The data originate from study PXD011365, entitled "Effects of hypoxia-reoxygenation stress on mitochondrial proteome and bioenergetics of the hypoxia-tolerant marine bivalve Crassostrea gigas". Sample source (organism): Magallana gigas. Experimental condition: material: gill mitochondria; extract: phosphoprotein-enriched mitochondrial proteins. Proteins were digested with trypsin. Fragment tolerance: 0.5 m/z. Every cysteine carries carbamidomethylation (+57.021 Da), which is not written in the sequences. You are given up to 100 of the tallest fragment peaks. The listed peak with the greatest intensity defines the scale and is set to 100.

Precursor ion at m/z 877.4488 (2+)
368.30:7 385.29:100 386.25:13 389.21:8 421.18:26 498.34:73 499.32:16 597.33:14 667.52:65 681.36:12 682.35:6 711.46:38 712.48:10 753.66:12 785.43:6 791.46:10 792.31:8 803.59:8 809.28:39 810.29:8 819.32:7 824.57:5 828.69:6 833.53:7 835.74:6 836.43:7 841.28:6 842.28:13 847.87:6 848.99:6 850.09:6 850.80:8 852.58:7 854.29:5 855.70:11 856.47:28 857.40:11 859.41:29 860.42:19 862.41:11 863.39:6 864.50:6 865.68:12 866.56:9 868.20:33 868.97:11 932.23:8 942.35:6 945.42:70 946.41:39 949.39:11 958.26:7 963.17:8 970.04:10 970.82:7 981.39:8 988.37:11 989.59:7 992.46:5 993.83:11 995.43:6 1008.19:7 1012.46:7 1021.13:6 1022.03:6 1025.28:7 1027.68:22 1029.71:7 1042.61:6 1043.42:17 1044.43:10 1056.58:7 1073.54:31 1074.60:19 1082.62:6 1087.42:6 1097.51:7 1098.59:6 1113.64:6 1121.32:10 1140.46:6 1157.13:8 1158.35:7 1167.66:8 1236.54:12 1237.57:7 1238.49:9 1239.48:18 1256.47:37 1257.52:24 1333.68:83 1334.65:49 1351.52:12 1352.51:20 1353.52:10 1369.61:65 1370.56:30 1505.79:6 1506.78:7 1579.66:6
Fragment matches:
y3 385.29
y4 498.34
y5 597.33
y6 711.46
y8 945.42
y9 1073.54
y10 1236.54
y11 1333.68
y11²⁺ 667.52
y13 1505.79
y13²⁺ 753.66
b4 421.18
b6 681.36
b7 809.28
b9 1043.42
b11 1256.47
b12 1369.61
b14 1579.66
y3-NH3 368.30
y7-H2O 856.47
y9-NH3 1056.58
b8-H2O 862.41
b10-NH3 1140.46
b11-H2O 1238.49
b11-NH3 1239.48
b12-H2O 1351.52
b12-NH3 1352.51
precursor-H2O²⁺ 868.20
y3+i 386.25
y4+i 499.32
b6+i 682.35
y6+i 712.48
b7+i 810.29
y7-H2O+i 857.40
y8+i 946.41
b9+i 1044.43
y9+i 1074.60
y10+i 1237.57
b11+i 1257.52
y11+i 1334.65
b12-NH3+i 1353.52
b12+i 1370.56
y13+i 1506.78
Rank 1: FTGDPYQAYNVLPLR (confidence 0.99)
Formula: C82H120N20O23
Precursor mass error: -0.3 ppm
Bond coverage: 10 of 14
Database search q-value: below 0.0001
Species: Magallana gigas
Measured neutral mass: 1752.883 Da
Order not shown by the fragments: F1-T2, G3-D4, A8-Y9, P13-L14